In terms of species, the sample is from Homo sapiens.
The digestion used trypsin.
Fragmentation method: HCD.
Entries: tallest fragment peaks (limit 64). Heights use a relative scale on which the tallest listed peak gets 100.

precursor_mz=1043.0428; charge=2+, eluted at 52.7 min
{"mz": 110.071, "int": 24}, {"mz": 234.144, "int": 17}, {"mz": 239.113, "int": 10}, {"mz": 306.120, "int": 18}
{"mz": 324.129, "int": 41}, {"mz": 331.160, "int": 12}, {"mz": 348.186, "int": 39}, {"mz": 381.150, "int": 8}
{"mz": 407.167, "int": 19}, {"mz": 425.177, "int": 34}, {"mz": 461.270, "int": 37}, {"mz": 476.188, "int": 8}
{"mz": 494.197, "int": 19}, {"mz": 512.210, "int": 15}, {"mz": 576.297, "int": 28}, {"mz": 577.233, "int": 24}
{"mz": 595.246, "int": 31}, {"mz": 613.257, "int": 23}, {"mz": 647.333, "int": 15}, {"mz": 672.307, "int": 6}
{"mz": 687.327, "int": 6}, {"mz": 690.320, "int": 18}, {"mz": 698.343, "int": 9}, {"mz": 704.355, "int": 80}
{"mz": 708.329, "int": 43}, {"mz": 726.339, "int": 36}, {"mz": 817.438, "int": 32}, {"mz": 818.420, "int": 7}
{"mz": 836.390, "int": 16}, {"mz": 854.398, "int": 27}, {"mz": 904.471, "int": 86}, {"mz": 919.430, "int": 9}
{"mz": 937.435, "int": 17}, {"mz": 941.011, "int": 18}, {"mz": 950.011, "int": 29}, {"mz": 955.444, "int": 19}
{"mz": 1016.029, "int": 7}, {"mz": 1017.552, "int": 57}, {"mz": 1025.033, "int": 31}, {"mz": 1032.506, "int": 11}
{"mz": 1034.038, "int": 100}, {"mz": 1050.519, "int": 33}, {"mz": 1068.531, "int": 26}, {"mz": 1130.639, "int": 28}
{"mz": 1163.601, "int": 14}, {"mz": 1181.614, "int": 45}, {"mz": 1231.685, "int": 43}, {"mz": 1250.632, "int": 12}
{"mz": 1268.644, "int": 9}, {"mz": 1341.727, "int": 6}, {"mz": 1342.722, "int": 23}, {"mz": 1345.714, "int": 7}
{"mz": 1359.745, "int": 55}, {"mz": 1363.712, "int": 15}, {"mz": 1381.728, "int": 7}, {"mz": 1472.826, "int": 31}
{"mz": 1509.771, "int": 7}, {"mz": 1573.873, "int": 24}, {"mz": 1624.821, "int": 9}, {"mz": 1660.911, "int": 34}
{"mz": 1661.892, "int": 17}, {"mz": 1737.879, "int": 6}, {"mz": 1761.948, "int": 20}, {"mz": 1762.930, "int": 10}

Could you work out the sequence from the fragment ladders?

For precursor m/z 1043.0428 and charge 2+: neutral mass 2084.071 Da.

y series, C-terminal residue first, counted from water plus a proton (19.018):
y2 234.144: +215.126 = maybe K + S; order not shown
y3 348.186: +114.042 = N
y4 461.270: +113.084 = L/I
y5 576.297: +115.027 = D
y6 647.333: +71.036 = A
y7 704.355: +57.022 = G
y8 817.438: +113.083 = L/I
y9 904.471: +87.033 = S
y10 1017.552: +113.081 = L/I
y11 1130.639: +113.087 = L/I
y12 1231.685: +101.046 = T
y13 1359.745: +128.060 = Q
y14 1472.826: +113.081 = L/I
y15 1573.873: +101.047 = T
y16 1660.911: +87.038 = S
y17 1761.948: +101.037 = T
Whole peptide (MH+) minus the last y ion: 323.13 = maybe H + W; order not shown

b ions read from the N-terminal end; the starting point is a proton (1.007):
b? 324.129: +323.122 = maybe H + W; order not shown
b? 425.177: +101.048 = T
b? 512.210: +87.033 = S
b? 613.257: +101.047 = T
b? 726.339: +113.082 = L/I
b? 854.398: +128.059 = Q
b? 955.444: +101.046 = T
b? 1068.531: +113.087 = L/I
b? 1181.614: +113.083 = L/I
b? 1268.644: +87.030 = S
b? 1381.728: +113.084 = L/I
b? 1624.821: +243.093 = maybe D + Q, or E + N, or G + W; order not shown

From these steps alone: (323.122 Da)TSTLQTLLSLGADLN(215.126 Da). L stands for leucine or isoleucine, which have the same mass.

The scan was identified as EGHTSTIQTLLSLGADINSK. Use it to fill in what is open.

323.122 = EGH (calculated 323.123)
215.126 = SK (calculated 215.127)
The peptide's calculated mass is 2084.075 Da.

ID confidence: 99%
Peak assignments: 234.144 y2 +SK, 348.186 y3 +N, 461.270 y4 +I, 576.297 y5 +D, 647.333 y6 +A, 704.355 y7 +G, 817.438 y8 +L, 904.471 y9 +S, 1017.552 y10 +L, 1130.639 y11 +L, 1231.685 y12 +T, 1359.745 y13 +Q, 1472.826 y14 +I, 1573.873 y15 +T, 1660.911 y16 +S, 1761.948 y17 +T, 950.011 y18++ +H, 324.129 b3 +EGH, 425.177 b4 +T, 512.210 b5 +S, 613.257 b6 +T, 726.339 b7 +I, 854.398 b8 +Q, 955.444 b9 +T, 1068.531 b10 +L, 1181.614 b11 +L, 1268.644 b12 +S, 1381.728 b13 +L, 1624.821 b16 +GAD, 331.160 y3-NH3, 687.327 y7-NH3, 1341.727 y13-H2O, 1342.722 y13-NH3, 941.011 y18-H2O++, 306.120 b3-H2O, 407.167 b4-H2O, 494.197 b5-H2O, 595.246 b6-H2O, 708.329 b7-H2O, 836.390 b8-H2O, 937.435 b9-H2O, 1050.519 b10-H2O, 1163.601 b11-H2O, 1250.632 b12-H2O, 1363.712 b13-H2O, 698.343 a7, 1034.038 precursor-H2O++, 239.113 internal HT, 110.071 H immonium